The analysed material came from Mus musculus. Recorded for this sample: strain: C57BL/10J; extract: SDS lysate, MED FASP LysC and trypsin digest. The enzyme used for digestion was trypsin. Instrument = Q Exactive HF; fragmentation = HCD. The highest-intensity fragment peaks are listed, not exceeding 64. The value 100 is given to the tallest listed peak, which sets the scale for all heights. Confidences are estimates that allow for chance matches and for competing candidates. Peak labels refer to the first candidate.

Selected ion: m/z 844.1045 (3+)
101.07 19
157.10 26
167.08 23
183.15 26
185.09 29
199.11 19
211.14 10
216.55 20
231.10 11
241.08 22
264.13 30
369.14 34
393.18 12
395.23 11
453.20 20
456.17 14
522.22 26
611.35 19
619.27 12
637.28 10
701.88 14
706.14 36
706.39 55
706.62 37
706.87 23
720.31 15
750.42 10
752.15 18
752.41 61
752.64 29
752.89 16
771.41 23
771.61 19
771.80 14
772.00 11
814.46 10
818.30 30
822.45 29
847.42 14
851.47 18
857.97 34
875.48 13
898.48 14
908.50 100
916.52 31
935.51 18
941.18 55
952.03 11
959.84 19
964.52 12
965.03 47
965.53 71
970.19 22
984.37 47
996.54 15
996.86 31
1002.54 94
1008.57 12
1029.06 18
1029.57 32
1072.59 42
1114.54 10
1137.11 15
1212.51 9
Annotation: 908.50 -> y16(2+), 965.53 -> y17(2+) isotope, 965.03 -> y17(2+), 1072.59 -> y19(2+), 857.97 -> y15(2+), 369.14 -> b3-H2O, 1029.57 -> y18(2+) isotope, 241.08 -> b2-H2O, 101.07 -> Imm-Q, 1029.06 -> y18(2+), 456.17 -> b4-H2O, 231.10 -> a2, 814.46 -> y14(2+), 750.42 -> y13(2+)
ID: EEQSQITSQVTGQIGWRREGIK [90%]
PTMs: none
Elemental formula: C107H176N34O37
Calculated mass: 2529.2936 Da
Error: -0.7 ppm
Share of listed intensity explained: 28%
Precursor neutral mass: 2529.292 Da
Stretches of unproven order: E1-Q3, V10-K22